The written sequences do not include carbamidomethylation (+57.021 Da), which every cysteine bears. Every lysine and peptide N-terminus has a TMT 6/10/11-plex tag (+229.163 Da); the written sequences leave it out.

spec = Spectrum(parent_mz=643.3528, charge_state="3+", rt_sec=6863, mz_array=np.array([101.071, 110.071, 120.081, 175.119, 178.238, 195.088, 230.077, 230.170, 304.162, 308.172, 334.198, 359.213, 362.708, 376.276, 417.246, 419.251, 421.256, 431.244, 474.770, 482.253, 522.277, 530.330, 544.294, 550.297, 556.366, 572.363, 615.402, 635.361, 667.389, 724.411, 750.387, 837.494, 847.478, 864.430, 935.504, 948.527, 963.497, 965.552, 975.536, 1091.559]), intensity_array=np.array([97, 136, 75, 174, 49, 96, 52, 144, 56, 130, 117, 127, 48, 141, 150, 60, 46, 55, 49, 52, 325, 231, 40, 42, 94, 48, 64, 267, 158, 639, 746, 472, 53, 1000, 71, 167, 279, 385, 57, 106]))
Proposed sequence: EYLDNVQLGHILER (0.99)
Modified residues: only the fixed ones
Chemical formula: C83[13C]4H139N22[15N]O26
Calculated monoisotopic mass: 1927.0366 Da
Mass error: -0.0 ppm
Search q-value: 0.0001
Residues the ladder does not order: none
Matched peaks:
mz,ion
101.071,imm. Q
110.071,imm. H
175.119,y1
195.088,int. GH
230.077,int. DN
230.170,whole tag
304.162,y2
308.172,int. LGH
334.198,y5++
359.213,b1
362.708,y6++
417.246,y3
419.251,y7++
421.256,int. LGHI
474.770,y8-NH3++
522.277,b2
530.330,y4
635.361,b3
667.389,y5
724.411,y6
750.387,b4
837.494,y7
864.430,b5
935.504,a6
948.527,y8-NH3
963.497,b6
965.552,y8
1091.559,b7

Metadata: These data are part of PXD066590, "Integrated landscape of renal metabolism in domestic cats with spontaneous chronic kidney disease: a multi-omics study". Sample source (organism): Felis catus. Recorded for this sample: material: kidney medulla. Proteins were digested with trypsin. Acquisition was done on Orbitrap Fusion Lumos.